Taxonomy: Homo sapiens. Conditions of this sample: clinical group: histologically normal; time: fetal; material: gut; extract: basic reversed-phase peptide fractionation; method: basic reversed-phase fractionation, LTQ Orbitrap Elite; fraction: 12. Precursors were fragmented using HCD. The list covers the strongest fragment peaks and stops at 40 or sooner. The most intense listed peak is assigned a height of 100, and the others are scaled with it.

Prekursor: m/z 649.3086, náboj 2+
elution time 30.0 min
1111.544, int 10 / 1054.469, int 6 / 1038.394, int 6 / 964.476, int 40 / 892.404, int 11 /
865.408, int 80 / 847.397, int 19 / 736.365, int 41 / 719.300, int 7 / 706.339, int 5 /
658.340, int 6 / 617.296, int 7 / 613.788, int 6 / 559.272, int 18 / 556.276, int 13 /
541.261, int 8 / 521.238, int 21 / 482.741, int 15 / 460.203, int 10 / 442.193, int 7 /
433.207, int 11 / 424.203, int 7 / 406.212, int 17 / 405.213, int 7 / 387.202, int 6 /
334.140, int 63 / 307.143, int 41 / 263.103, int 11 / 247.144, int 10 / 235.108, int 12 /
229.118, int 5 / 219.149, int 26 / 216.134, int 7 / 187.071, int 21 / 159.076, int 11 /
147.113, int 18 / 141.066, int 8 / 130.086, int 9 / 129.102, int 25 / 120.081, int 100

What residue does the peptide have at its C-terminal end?
Lysine, written K.

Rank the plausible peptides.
{"ADFVESKDVC[Carbamidomethyl]K": 0.99}

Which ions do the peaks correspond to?
imm F 120.081, y1-H2O 129.102, y1-NH3 130.086, y1 147.113, a2 159.076, b2 187.071, internal-SK 216.134, internal-FV-CO 219.149, internal-VE 229.118, internal-DF-CO 235.108, internal-FV 247.144, internal-DF 263.103, y2 307.143, b3 334.140, a4 405.213, y3 406.212, y7-H2O^2 424.203, b4 433.207, internal-ESKD 460.203, y8^2 482.741, y4 521.238, y9^2 556.276, y10^2 613.788, y6 736.365, y7-H2O 847.397, y7 865.408, b8 892.404, y8 964.476, y9 1111.544

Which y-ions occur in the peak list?
y1, y2, y3, y4, y6, y7, y8, y9 and y10.

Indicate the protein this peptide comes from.
Albumin (ALB, P02768), residues 331 to 341.